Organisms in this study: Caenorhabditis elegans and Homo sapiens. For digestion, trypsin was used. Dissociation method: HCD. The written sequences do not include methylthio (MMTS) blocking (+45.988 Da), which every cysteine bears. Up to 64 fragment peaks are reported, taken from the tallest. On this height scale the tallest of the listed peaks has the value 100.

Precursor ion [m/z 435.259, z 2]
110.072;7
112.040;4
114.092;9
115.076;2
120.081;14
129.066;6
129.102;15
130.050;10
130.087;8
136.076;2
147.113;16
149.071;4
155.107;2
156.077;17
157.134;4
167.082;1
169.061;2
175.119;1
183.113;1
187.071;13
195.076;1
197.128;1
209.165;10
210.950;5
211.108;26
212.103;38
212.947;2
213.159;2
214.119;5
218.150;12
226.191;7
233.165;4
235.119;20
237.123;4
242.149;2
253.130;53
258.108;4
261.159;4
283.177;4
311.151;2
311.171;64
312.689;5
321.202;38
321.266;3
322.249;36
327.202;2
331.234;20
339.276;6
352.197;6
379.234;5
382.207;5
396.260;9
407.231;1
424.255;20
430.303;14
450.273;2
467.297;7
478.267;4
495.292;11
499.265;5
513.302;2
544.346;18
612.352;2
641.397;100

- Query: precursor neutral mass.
  868.503 Da [(m/z − 1.00728) × 2].

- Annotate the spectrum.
  y1 at 147.113; y2 at 218.150; y3 at 331.234; y4 at 430.303; y5 at 544.346; y6 at 641.397; y6 2+ at 321.202; b1 at 130.050; y1-H2O at 129.102; y1-NH3 at 130.087; y6-NH3 2+ at 312.689; b2-H2O at 211.108; VPN internal at 311.171; NVL internal at 327.202; PNVL internal at 424.255; PNVLA internal at 495.292

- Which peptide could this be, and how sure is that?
  (ac)-SVPNVLAK
Probability: 99%

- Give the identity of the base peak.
  You are looking at y6 at m/z 641.397, which corresponds to the last 6 residues (PNVLAK), charge 1+.